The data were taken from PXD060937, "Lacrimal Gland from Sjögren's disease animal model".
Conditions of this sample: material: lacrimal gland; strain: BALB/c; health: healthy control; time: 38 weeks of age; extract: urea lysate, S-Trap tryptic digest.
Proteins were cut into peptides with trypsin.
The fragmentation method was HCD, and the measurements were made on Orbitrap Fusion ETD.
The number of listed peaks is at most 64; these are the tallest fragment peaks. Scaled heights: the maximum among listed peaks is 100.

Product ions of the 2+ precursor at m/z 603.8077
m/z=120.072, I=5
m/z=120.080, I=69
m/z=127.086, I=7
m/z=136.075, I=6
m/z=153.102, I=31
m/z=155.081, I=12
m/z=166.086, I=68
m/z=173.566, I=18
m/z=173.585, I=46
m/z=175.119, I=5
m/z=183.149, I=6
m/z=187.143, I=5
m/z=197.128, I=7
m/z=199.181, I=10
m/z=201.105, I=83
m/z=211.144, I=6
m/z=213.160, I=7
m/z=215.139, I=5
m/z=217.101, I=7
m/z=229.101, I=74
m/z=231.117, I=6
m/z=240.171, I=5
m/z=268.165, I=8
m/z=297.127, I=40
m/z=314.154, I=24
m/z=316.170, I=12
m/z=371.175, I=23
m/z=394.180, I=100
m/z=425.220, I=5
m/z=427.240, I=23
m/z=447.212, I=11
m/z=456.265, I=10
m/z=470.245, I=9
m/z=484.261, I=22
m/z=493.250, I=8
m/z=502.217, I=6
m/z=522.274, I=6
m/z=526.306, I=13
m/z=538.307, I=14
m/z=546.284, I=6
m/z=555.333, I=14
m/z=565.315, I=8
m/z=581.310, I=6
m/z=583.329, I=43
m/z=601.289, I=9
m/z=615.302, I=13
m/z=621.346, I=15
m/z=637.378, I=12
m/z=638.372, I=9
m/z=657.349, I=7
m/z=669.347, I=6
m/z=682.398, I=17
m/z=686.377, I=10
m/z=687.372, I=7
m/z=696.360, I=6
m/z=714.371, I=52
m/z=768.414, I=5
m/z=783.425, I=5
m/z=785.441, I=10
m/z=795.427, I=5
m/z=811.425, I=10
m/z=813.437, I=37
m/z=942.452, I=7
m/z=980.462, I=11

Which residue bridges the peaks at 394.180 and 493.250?
Taking the difference yields 99.070, in agreement with valine (V), residue mass 99.068.

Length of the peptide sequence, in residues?
The peptide has 11 residues.

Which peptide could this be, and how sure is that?
GPLCLVMVPMF 0.99

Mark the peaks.
120.08 [immonium F], 127.09 [a2], 155.08 [b2], 166.09 [y1], 183.15 [int PL-CO], 197.13 [int VP], 201.11 [int PM-CO], 211.14 [int PL], 213.16 [int LV], 217.10 [int LC], 229.10 [int PM], 231.12 [int VM], 240.17 [a3], 268.17 [b3], 297.13 [y2], 314.15 [int PLC], 316.17 [int CLV], 371.18 [b4], 394.18 [y3], 427.24 [int PLCL], 447.21 [int CLVM], 456.27 [a5], 484.26 [b5], 493.25 [y4], 526.31 [int PLCLV], 555.33 [a6], 565.32 [b6-H2O], 583.33 [b6], 657.35 [int PLCLVM], 686.38 [a7], 696.36 [b7-H2O], 714.37 [b7], 785.44 [a8], 795.43 [b8-H2O], 813.44 [b8]

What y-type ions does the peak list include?
y1, y2, y3 and y4.